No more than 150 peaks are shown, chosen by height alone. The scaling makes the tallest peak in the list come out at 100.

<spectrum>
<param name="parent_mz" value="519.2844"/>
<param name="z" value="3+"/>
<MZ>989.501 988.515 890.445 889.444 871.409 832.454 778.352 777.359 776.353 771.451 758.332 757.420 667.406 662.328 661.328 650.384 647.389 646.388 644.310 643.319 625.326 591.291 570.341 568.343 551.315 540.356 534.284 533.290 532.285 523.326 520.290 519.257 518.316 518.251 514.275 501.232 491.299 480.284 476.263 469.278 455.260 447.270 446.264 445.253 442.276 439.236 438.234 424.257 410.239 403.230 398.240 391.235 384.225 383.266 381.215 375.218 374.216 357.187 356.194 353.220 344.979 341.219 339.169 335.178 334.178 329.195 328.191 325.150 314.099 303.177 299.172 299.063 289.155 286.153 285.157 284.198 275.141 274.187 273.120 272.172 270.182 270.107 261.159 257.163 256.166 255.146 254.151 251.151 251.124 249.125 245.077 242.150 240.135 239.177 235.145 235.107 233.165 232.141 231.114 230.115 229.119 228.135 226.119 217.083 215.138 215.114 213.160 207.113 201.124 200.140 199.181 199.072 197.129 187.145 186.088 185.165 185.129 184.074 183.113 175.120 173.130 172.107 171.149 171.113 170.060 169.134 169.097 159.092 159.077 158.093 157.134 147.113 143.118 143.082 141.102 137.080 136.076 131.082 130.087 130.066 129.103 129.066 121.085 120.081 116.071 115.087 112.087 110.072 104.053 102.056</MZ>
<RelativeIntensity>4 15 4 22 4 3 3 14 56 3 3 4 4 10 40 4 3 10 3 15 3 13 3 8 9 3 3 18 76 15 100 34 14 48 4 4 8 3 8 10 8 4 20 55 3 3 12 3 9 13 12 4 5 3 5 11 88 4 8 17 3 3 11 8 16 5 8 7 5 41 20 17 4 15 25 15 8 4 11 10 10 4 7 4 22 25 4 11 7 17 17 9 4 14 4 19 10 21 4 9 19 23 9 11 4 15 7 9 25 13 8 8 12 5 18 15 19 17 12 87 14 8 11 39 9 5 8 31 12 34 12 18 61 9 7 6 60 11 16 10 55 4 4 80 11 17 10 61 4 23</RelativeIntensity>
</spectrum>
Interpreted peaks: Imm-E = 102.056, Imm-R-NH3 = 112.087, a2 = 143.118, y1-NH3 = 158.093, b2 = 171.113, y1 = 175.120, y2-NH3 = 215.114, SAA internal = 230.115, y2 = 232.141, AVV internal = 270.182, b3 = 284.198, NAV internal = 285.157, y3-NH3 = 286.153, LNA internal = 299.172, y3 = 303.177, LLN internal = 341.219, y4-NH3 = 357.187, y4 = 374.216, y4 isotope = 375.218, b4-NH3 = 381.215, AVVI internal = 383.266, NAVV internal = 384.225, b4 = 398.240, y5 = 445.253, b5 = 469.278, y6-H2O = 514.275, y6 = 532.285, y6 isotope = 533.290, b6-NH3 = 551.315, b6 = 568.343, y7-H2O = 643.319, b7-NH3 = 650.384, y7 = 661.328, y7 isotope = 662.328, y8 = 776.353, y8 isotope = 777.359, y9 = 889.444, y9 isotope = 890.445, y10 = 988.515
Matches: {"GLLNAVVIDESAAAGR": "99%"}
Calculated mass: 1554.8366 Da
Mass error: -3.3 ppm
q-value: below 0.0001
Protein's organism: Neurospora crassa
Measured neutral mass: 1554.831 Da

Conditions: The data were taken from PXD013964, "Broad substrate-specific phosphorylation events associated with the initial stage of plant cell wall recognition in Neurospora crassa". The specimen is from Neurospora crassa. The peptides result from digestion with trypsin. Instrument | Q Exactive.